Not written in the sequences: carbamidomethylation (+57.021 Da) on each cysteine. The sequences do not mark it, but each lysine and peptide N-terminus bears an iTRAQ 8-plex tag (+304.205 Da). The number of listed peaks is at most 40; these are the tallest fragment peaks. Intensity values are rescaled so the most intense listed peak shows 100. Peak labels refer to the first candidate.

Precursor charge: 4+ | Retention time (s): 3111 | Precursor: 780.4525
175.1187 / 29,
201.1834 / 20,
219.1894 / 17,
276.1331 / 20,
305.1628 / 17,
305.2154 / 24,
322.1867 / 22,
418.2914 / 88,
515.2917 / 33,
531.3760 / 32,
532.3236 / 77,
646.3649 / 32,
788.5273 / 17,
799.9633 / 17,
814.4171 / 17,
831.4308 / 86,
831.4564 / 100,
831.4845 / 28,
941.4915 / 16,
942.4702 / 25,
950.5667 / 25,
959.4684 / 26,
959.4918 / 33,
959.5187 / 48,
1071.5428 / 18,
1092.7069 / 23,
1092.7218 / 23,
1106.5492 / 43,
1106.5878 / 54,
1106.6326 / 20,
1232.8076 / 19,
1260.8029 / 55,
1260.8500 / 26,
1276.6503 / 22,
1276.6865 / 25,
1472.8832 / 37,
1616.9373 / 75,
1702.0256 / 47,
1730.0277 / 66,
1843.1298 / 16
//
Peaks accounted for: 831.4564 y7; 418.2914 b1; 532.3236 y4; 1616.9373 b10; 1730.0277 b11; 1260.8029 b6; 1106.5878 y9; 959.5187 y8; 1702.0256 a11; 1472.8832 b8; 515.2917 y4-NH3; 646.3649 y5; 531.3760 b2; 175.1187 y1; 1276.6865 y11; 950.5667 b13++; 942.4702 y8-NH3; 1092.7218 b4; 322.1867 y2; 276.1331 int FQ; 814.4171 y7-NH3; 799.9633 b10-H2O++; 305.1628 y2-NH3; 1843.1298 b12
Hits:
#1 IIKEPAPDSGLLGLFQGQNPLFR	99%
Mods: only the fixed ones
Chemical formula: C130[13C]14H232N36[15N]2O38
Calculated monoisotopic mass: 3117.7800 Da
Precursor mass error: +0.3 ppm
Matched intensity: 69%
Bonds covered: 16 of 22
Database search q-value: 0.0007
Source protein: Isochorismatase domain containing 2 (A0ABI7ZZG6)
Residues: 112-134
Species: Felis catus
Measured neutral mass: 3117.781 Da
Stretches of unproven order: K3-E4, P5-A6, P7-D8, S9-G10, G17-Q18, P20-L21

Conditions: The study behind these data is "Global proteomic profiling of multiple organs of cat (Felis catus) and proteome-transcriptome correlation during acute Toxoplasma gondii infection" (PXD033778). Sample source (organism): Felis catus. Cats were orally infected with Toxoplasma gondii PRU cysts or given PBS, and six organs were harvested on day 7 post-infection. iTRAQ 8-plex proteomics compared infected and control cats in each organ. Sample details: time: 7 days post-infection. The digestion used trypsin. Mass spectrometer: TripleTOF 5600.